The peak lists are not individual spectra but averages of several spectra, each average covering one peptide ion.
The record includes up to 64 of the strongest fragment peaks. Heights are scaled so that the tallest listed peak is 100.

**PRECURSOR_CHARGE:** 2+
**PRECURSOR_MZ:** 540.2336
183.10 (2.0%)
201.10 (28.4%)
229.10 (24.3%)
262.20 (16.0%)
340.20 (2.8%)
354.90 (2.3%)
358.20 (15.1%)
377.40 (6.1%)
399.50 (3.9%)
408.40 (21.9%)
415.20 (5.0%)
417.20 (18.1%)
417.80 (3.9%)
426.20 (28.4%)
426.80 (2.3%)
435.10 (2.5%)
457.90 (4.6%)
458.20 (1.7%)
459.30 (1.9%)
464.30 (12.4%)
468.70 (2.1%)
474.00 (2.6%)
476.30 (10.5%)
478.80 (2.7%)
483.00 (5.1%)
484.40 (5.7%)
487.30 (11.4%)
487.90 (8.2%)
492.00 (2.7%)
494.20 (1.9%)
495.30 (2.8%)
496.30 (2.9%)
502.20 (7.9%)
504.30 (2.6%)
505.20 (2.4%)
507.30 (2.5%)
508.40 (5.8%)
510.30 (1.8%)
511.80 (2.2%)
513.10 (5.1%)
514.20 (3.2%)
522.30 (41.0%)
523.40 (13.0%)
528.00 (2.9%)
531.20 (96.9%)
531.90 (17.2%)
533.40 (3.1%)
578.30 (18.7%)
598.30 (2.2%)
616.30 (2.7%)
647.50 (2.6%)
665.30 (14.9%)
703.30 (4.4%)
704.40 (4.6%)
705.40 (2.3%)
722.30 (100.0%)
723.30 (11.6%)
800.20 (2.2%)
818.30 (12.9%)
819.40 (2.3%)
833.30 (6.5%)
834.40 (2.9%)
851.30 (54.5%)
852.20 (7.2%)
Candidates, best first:
  DLEGSNSDSR 0.99
Formula: C40H66N14O21
Bond coverage: 7 of 9
Order taken from the database: D1-L2, S9-R10
What each peak is: 262.20 = y2; 464.30 = y4; 578.30 = y5; 665.30 = y6; 722.30 = y7; 851.30 = y8; 426.20 = y8²⁺; 229.10 = b2; 358.20 = b3; 415.20 = b4; 502.20 = b5; 616.30 = b6; 703.30 = b7; 818.30 = b8; 704.40 = y7-H2O; 833.30 = y8-H2O; 417.20 = y8-H2O²⁺; 340.20 = b3-H2O; 598.30 = b6-H2O; 201.10 = a2; 531.20 = precursor-H2O²⁺; 705.40 = y7-H2O M+1; 723.30 = y7 M+1; 819.40 = b8 M+1; 852.20 = y8 M+1

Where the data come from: Organism of origin: Schizosaccharomyces pombe. Ions fragmented via CID. Expect fragment mass errors of up to 0.5 m/z.